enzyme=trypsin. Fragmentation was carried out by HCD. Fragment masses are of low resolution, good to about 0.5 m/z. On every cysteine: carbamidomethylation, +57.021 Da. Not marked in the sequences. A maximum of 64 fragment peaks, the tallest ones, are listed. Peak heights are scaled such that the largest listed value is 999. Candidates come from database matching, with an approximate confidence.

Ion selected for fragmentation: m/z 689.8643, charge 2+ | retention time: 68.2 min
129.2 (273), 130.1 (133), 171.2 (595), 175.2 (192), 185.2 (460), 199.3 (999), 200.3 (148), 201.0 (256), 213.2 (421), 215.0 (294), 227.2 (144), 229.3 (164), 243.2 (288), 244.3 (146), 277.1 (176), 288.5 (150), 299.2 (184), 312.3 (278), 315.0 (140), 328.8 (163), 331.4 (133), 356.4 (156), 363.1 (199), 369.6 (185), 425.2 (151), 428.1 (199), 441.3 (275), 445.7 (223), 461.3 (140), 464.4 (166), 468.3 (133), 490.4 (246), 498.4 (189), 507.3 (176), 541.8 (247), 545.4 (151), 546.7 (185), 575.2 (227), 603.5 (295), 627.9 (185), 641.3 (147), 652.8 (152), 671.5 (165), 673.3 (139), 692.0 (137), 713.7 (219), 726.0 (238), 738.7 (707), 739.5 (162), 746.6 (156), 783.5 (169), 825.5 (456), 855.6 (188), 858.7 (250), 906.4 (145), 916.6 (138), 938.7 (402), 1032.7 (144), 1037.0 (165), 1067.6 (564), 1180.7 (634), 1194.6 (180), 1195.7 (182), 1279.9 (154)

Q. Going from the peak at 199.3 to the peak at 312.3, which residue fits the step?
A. The distance between the peaks is 113.0, which fits the residue mass of leucine or isoleucine (L/I), 113.1.

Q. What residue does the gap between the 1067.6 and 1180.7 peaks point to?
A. Peak-to-peak difference 113.1; matches leucine or isoleucine (L/I), residue mass 113.1.

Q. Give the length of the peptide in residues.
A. Peptide length = 12 residues.

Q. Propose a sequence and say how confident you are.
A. VVLEISPYDTSR (high)

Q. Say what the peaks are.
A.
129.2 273 unassigned
130.1 133 unassigned
171.2 595 a(2)
175.2 192 y(1)
185.2 460 unassigned
199.3 999 b(2)
200.3 148 unassigned
201.0 256 unassigned
213.2 421 unassigned
215.0 294 unassigned
227.2 144 unassigned
229.3 164 unassigned
243.2 288 unassigned
244.3 146 unassigned
277.1 176 unassigned
288.5 150 unassigned
299.2 184 unassigned
312.3 278 b(3)
315.0 140 unassigned
328.8 163 unassigned
331.4 133 unassigned
356.4 156 unassigned
363.1 199 y(3)
369.6 185 unassigned
425.2 151 unassigned
428.1 199 unassigned
441.3 275 b(4)
445.7 223 unassigned
461.3 140 unassigned
464.4 166 unassigned
468.3 133 unassigned
490.4 246 unassigned
498.4 189 unassigned
507.3 176 unassigned
541.8 247 unassigned
545.4 151 unassigned
546.7 185 unassigned
575.2 227 unassigned
603.5 295 unassigned
627.9 185 unassigned
641.3 147 y(5)
652.8 152 unassigned
671.5 165 unassigned
673.3 139 unassigned
692.0 137 unassigned
713.7 219 unassigned
726.0 238 unassigned
738.7 707 y(6) or b(7)
739.5 162 unassigned
746.6 156 unassigned
783.5 169 unassigned
825.5 456 y(7)
855.6 188 unassigned
858.7 250 unassigned
906.4 145 unassigned
916.6 138 unassigned
938.7 402 y(8)
1032.7 144 unassigned
1037.0 165 unassigned
1067.6 564 y(9)
1180.7 634 y(10)
1194.6 180 unassigned
1195.7 182 unassigned
1279.9 154 y(11)

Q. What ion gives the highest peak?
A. m/z 199.3 is due to b(2), that is, the first 2 residues (VV), charge 1+.

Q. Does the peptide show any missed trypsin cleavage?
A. The peptide contains none.

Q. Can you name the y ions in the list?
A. y1, y3, y5, y7, y8, y9, y10 and y11.

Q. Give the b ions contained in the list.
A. b2, b3 and b4.